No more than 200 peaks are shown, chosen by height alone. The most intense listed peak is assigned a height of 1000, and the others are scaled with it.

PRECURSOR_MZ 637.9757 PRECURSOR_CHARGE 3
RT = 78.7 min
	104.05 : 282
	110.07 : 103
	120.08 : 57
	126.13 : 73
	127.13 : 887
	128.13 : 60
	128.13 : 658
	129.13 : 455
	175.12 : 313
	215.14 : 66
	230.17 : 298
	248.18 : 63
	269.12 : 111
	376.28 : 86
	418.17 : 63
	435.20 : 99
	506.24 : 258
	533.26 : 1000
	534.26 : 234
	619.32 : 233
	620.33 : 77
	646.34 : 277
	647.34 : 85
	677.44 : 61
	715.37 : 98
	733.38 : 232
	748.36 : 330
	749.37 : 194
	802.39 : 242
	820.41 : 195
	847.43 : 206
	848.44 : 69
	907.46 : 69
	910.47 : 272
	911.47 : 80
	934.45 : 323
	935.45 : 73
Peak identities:
M immonium: 104.05
tag reporter: 126.13
tag reporter: 127.13
tag reporter: 128.13
tag reporter: 128.13
tag reporter: 129.13
y1: 175.12
cleaved tag: 230.17
y3-NH3: 418.17
y3: 435.20
y4: 506.24
b3: 533.26
b3 isotope: 534.26
y5: 619.32
y5 isotope: 620.33
b4: 646.34
b4 isotope: 647.34
b5-H2O: 715.37
b5: 733.38
y6: 748.36
y6 isotope: 749.37
b6-H2O: 802.39
b6: 820.41
y7: 847.43
y7 isotope: 848.44
b7: 934.45
b7 isotope: 935.45
Top hit: (+229.16)-GMDLSSNMVEIAMER
How sure: 99%
Chemical formula: C75[13C]4H135N20[15N]O27S3 | Precursor mass error: -2.6 ppm | From protein: phosphoethanolamine N-methyltransferase (pmt, A0A8M9QB56) | Species: Danio rerio | Observed mass: 1910.905 Da | Stretches of unproven order: G1-D3, M13-E14

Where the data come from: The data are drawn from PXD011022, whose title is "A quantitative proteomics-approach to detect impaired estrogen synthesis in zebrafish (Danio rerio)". Species: Danio rerio. The sample: material: liver; time: 21 days exposure. Enzyme: trypsin. MS instrument: Q Exactive.